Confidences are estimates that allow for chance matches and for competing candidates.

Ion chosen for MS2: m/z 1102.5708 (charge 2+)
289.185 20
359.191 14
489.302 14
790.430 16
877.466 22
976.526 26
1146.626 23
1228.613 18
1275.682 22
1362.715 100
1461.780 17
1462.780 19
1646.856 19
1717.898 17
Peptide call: TKEQANAVSEAVVSSVN(+0.98)TVAAK - 98%
PTMs: deamidation on N17; Formula: C92H158N26O36; Calculated monoisotopic mass: 2203.1332 Da; Precursor error: -2.8 ppm; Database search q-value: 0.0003; Precursor neutral mass: 2203.127 Da; Residues whose order the peaks leave open: T1-E3, N6-A7, A11-V12, S15-N17, T18-V19, A20-K22
Interpreted peaks: 289.19 y3 | 359.19 b3 | 489.30 y5 | 790.43 y8 | 877.47 y9 | 976.53 y10 | 1146.63 y12 | 1228.61 b12 | 1275.68 y13 | 1362.72 y14 | 1461.78 y15 | 1462.78 y15 M+1 | 1646.86 y17 | 1717.90 y18

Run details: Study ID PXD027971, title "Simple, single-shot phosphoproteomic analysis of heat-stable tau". Organisms in this study: Macaca mulatta and Rattus norvegicus. Experimental condition: material: dorsolateral prefrontal cortex; time: 7 years of age; age group: young; extract: heat-stable fraction, total lysate (unenriched). Proteolysis was carried out with trypsin. Note that the instrument was Q Exactive.